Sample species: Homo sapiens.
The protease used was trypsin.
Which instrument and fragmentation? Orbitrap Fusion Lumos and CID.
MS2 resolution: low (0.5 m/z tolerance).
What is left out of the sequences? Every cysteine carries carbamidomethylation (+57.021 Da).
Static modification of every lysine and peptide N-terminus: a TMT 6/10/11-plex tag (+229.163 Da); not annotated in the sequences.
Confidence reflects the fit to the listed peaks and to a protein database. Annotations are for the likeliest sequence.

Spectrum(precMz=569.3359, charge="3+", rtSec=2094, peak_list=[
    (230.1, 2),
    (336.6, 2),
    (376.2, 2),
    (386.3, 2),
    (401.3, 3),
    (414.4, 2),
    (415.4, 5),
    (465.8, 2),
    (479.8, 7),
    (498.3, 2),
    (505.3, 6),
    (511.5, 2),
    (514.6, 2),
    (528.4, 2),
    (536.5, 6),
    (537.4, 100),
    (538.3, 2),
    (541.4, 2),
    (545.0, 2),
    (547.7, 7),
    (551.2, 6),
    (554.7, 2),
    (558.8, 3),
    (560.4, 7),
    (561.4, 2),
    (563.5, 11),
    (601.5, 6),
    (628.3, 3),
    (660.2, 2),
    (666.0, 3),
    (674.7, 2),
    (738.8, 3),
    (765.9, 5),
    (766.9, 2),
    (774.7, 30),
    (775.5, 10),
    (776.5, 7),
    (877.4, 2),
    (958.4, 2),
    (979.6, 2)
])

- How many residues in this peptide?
  Peptide length = 8 residues.

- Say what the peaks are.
  376.2 is y1, 505.3 is y2, 877.4 is y5, 560.4 is y7 2+, 415.4 is b3 2+, 479.8 is b4 2+, 601.5 is b6 2+, 666.0 is b7 2+, 563.5 is precursor-H2O 3+

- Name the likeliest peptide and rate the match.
  KLEENEEK
ID confidence: near certain, 99%

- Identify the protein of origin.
  FERM domain-containing protein 6 (FRMD6, Q96NE9), residues 336 to 343.

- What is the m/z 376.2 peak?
  The ion y1 gives the peak at m/z 376.2; it corresponds to the last residue (K), charge 1+.

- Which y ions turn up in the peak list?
  y1, y2, y5 and y7.